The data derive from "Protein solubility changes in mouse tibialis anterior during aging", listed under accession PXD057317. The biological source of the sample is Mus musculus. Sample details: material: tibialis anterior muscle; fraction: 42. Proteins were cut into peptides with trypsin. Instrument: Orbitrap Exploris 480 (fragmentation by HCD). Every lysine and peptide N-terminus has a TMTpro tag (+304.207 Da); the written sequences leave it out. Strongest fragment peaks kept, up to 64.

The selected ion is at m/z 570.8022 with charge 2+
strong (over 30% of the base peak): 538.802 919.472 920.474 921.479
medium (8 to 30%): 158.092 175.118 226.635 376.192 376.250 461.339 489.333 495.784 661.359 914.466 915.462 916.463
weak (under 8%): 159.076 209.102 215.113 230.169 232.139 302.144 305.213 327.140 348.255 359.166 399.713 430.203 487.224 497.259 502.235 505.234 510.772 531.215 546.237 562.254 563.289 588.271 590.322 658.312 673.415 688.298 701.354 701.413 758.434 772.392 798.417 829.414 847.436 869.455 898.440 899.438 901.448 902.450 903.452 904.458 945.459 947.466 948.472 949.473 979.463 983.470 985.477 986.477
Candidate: AIM[Oxidation]EGSGR - confident
Molecular formula: C40[13C]7H82N12[15N]2O16S
Mass error: -2.7 ppm
Matched intensity: 40%
Backbone bonds with an ion: 6 of 7
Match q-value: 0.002
From protein: Myosin-binding protein C, slow-type (Mybpc1, A0A571BEN1)
Precursor neutral mass: 1139.590 Da
Order taken from the database: G5-S6
Peaks accounted for: y(1)-NH3 at 158.092, y(1) at 175.118, y(2)-NH3 at 215.113, y(2) at 232.139, y(3)-NH3 at 302.144, whole tag at 305.213, a(1) at 348.255, y(4)-NH3 at 359.166, y(4) at 376.192, b(1) at 376.250, a(2) at 461.339, y(5)-H2O at 487.224, b(2) at 489.333, y(5) at 505.234, p-CH4SO(2+) at 538.802, y(6)-CH4SO at 588.271, y(7)-CH4SO at 701.354, b(4)-CH4SO at 701.413, b(5)-CH4SO at 758.434, b(7)-H2O at 948.472